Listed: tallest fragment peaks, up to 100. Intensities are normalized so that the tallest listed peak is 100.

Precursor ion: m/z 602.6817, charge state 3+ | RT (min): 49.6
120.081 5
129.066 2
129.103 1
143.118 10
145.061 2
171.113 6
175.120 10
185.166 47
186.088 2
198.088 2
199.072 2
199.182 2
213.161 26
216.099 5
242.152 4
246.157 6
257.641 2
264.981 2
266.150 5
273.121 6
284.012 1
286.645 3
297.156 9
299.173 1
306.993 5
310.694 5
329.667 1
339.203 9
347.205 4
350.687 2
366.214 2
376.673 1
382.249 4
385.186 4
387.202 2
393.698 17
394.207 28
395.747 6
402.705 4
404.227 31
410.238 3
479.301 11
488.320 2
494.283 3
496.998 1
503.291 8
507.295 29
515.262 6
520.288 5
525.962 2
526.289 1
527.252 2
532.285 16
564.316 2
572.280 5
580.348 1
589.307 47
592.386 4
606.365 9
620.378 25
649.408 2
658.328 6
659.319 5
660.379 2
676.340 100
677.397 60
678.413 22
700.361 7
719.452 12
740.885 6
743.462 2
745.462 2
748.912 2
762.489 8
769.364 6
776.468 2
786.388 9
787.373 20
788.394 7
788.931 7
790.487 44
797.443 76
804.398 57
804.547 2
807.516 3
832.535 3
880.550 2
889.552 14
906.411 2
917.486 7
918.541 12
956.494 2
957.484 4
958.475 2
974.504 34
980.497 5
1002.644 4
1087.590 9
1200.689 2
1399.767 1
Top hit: VLPPAQILGIQSGQGTAR, probability 99%
PTMs: none | Theoretical neutral mass: 1805.0159 Da | Precursor mass error: +4.1 ppm | Explained intensity: 72% | Cleavages seen: 15 of 17 | Protein: Protein cramped-like (CRAMP1, Q96RY5) | Protein's organism: Homo sapiens | Neutral mass: 1805.023 Da | Residues whose order the peaks leave open: V1-L2, A5-Q6
What each peak is:
175.120: y1 +R
246.157: y2 +A
347.205: y3 +T
404.227: y4 +G
532.285: y5 +Q
589.307: y6 +G
676.340: y7 +S
804.398: y8 +Q
402.705: y8²⁺
917.486: y9 +I
974.504: y10 +G
1087.590: y11 +L
1399.767: y14 +AQI
748.912: y15²⁺ +P
797.443: y16²⁺ +P
213.161: b2 +VL
606.365: b6
719.452: b7 +I
832.535: b8 +L
889.552: b9 +G
1002.644: b10 +I
387.202: y4-NH3
515.262: y5-NH3
257.641: y5-H2O²⁺
572.280: y6-NH3
286.645: y6-NH3²⁺
658.328: y7-H2O
659.319: y7-NH3
329.667: y7-H2O²⁺
786.388: y8-H2O
787.373: y8-NH3
393.698: y8-H2O²⁺
956.494: y10-H2O
957.484: y10-NH3
788.931: y16-NH3²⁺
185.166: a2
143.118: internal LG-CO
145.061: internal SG
171.113: internal LG
186.088: internal GQ
198.088: internal QS-H2O
216.099: internal QS
242.152: internal QI
266.150: internal PPA
273.121: internal QSG
297.156: internal PAQ
299.173: internal GIQ
394.207: internal PPAQ
507.295: internal PPAQI
580.348: internal PAQILG
620.378: internal PPAQIL

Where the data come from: The sample was taken from Homo sapiens. Frag. method: HCD.